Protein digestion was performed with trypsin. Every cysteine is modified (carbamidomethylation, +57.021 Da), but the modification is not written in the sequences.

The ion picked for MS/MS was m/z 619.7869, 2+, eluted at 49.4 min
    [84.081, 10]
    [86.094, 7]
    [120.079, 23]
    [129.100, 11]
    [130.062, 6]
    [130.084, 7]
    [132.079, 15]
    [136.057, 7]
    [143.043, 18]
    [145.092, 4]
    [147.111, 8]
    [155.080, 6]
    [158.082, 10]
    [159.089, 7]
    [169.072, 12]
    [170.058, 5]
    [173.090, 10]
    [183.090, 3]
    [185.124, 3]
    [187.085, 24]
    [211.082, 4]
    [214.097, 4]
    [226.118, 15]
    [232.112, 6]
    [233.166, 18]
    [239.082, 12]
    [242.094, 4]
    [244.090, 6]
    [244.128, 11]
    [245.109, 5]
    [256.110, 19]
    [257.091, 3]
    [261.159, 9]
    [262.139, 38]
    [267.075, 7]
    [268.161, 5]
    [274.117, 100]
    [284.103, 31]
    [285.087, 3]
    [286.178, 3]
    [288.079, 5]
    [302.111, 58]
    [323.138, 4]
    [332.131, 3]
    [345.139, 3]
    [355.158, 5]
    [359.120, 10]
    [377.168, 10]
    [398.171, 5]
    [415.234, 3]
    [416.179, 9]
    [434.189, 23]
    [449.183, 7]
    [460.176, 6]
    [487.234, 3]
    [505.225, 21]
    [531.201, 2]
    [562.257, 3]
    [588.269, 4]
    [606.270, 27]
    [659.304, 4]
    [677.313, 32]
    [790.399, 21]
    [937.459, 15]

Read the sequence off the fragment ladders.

The precursor has m/z 619.7869 and charge 2+, which gives a neutral mass of 1237.559 Da.

Series: y; read from: C-terminus; start: water plus a proton (19.018):
y1 147.111: +128.093 = K
y2 262.139: +115.028 = D
y3 377.168: +115.029 = D
y4 434.189: +57.021 = G
y5 505.225: +71.036 = A
y6 606.270: +101.045 = T
y7 677.313: +71.043 = A
y8 790.399: +113.086 = L/I
y9 937.459: +147.060 = F
Subtract the last y ion from the whole peptide (MH+): 301.11 = tentatively D + W, order unknown

b ladder, read from the N-terminal end, beginning with a proton (1.007):
b2 302.111: +301.104 = tentatively D + W, order unknown
b3 449.183: +147.072 = F
b4 562.257: +113.074 = L/I

Partial sequence: [gap 301.104]FLATAGDDK. Read L as L or I.

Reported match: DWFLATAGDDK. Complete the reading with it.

Gap 301.104 -> DW (301.106)
Calculated mass 1237.562 Da; observed 1237.559 Da.

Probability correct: 99%
Fragment assignments: 147.111 -> y1, 262.139 -> y2, 377.168 -> y3, 434.189 -> y4, 505.225 -> y5, 606.270 -> y6, 677.313 -> y7, 790.399 -> y8, 937.459 -> y9, 302.111 -> b2, 449.183 -> b3, 562.257 -> b4, 129.100 -> y1-18, 130.084 -> y1-17, 244.128 -> y2-18, 245.109 -> y2-17, 416.179 -> y4-18, 588.269 -> y6-18, 659.304 -> y7-18, 284.103 -> b2-18, 274.117 -> a2, 155.080 -> internal AT-18, 173.090 -> internal AT, 233.166 -> internal FL-28, 244.090 -> internal AGD, 261.159 -> internal FL, 268.161 -> internal LAT-18, 286.178 -> internal LAT, 288.079 -> internal GDD, 345.139 -> internal TAGD, 359.120 -> internal AGDD, 84.081 -> imm(K-17), 86.094 -> imm(L/I), 120.079 -> imm(F), 159.089 -> imm(W)